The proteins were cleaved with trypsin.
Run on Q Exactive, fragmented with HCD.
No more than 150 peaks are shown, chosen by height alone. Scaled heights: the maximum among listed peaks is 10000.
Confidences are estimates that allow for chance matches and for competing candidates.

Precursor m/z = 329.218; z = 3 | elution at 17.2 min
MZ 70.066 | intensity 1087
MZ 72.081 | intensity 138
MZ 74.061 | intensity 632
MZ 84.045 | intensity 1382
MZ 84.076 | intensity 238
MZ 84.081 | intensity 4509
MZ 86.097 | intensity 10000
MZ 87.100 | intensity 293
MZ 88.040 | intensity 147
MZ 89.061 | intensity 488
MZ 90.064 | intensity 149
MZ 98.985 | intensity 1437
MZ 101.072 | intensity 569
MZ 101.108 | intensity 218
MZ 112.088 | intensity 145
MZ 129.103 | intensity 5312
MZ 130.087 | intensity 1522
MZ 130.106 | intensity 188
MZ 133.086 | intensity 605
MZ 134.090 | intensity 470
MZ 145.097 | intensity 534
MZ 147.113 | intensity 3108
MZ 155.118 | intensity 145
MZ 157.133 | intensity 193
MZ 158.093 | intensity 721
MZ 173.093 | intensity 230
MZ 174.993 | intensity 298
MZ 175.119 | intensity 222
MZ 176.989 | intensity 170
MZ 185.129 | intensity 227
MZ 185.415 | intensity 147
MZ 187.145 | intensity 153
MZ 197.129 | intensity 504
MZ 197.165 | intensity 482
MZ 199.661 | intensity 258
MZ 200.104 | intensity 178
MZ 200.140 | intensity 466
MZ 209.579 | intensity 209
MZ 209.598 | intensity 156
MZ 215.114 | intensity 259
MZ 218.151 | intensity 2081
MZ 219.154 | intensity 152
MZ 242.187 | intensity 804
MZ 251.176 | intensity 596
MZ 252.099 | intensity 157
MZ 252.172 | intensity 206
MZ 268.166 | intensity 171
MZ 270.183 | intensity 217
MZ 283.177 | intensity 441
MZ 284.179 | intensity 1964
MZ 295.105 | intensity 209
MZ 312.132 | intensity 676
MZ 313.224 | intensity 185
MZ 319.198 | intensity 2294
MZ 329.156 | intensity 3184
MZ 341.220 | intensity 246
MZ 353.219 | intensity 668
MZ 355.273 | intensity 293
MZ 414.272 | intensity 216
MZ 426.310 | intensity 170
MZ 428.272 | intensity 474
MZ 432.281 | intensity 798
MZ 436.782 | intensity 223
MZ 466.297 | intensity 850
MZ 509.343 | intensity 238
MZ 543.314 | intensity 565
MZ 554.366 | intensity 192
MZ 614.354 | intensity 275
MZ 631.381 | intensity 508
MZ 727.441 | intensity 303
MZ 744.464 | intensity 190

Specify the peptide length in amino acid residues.
It contains 9 residues.

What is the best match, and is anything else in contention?
1) LKLAQLTAK 99%

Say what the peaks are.
74.061	y1++
84.045	imm Q-NH3
84.081	imm K-NH3
86.097	imm L/I
87.100	imm L/I 13C
101.072	imm Q
101.108	imm K
129.103	y1-H2O
130.087	y1-NH3
130.106	y1-H2O 13C
145.097	int TA-CO
147.113	y1
157.133	int LA-CO
173.093	int TA
185.129	int LA
200.104	int AQ
200.140	y2-H2O
218.151	y2
219.154	y2 13C
242.187	b2
313.224	int KLA
319.198	y3
355.273	b3
414.272	y4-H2O
426.310	b4
428.272	y8-NH3++
432.281	y4
436.782	y8++
543.314	y5-NH3
554.366	b5
614.354	y6-NH3
631.381	y6
727.441	y7-NH3
744.464	y7

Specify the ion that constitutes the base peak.
The ion at m/z 86.097 is imm L/I, corresponding to the immonium ion of leucine or isoleucine.